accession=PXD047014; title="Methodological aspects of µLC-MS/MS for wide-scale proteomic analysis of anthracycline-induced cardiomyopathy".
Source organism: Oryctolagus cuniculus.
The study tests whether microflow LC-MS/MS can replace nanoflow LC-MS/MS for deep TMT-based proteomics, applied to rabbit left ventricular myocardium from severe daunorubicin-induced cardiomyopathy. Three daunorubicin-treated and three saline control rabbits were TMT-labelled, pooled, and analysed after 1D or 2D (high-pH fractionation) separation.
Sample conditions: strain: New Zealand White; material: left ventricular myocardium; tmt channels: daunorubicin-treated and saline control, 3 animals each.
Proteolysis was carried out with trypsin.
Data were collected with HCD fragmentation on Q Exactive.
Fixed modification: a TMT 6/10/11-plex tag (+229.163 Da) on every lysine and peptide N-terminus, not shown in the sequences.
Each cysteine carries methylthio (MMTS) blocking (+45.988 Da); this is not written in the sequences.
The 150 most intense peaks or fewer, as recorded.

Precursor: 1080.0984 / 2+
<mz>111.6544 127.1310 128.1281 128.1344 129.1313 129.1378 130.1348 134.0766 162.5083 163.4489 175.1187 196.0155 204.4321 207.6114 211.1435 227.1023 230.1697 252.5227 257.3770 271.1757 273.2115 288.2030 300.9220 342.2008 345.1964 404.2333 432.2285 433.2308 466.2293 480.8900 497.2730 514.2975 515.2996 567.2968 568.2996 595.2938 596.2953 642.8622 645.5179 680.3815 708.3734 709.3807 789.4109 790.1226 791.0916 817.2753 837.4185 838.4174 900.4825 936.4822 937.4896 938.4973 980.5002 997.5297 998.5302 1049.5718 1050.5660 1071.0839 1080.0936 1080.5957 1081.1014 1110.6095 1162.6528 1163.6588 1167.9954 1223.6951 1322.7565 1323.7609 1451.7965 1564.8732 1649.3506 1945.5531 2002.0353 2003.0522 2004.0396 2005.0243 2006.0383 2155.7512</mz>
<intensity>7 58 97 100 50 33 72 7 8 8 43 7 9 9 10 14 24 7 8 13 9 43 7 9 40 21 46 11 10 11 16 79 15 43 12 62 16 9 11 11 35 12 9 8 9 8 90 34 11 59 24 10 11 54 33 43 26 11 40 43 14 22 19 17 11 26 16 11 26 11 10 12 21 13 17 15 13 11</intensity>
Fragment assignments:
175.1187  y1
288.2030  y2
514.2975  y4
900.4825  y8
997.5297  y9
1110.6095  y10
1223.6951  y11
1322.7565  y12
1451.7965  y13
1564.8732  y14
345.1964  b1
432.2285  b2
595.2938  b3
708.3734  b4
837.4185  b5
936.4822  b6
1049.5718  b7
1162.6528  b8
271.1757  y2-NH3
497.2730  y4-NH3
980.5002  y9-NH3
404.2333  a2
567.2968  a3
680.3815  a4
1071.0839  prec-H2O 2+
1080.0936  prec 2+
211.1435  internal LP
227.1023  internal EP
342.2008  internal IEV
230.1697  cleaved tag
127.1310  reporter
128.1281  reporter
128.1344  reporter
129.1313  reporter
129.1378  reporter
130.1348  reporter
433.2308  b2 M+1
515.2996  y4 M+1
568.2996  a3 M+1
596.2953  b3 M+1
709.3807  b4 M+1
838.4174  b5 M+1
937.4896  b6 M+1
938.4973  b6 M+2
998.5302  y9 M+1
1050.5660  b7 M+1
1080.5957  prec 2+ M+1
1081.1014  prec 2+ M+2
1163.6588  b8 M+1
1323.7609  y12 M+1
Proposed peptide: DSYIEVLLPLGSEPELR (99%)
Molecular formula: C95[13C]4H160N21[15N]O31
Explained intensity: 85%
Bond coverage: 12 of 16
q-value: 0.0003
Protein: Acyl-CoA thioesterase 9 (ACOT9, A0A5F9DF97)
Residues: 103-119
Protein's organism: Oryctolagus cuniculus
Observed mass: 2158.182 Da
Stretches of unproven order: L10-E13, P14-E15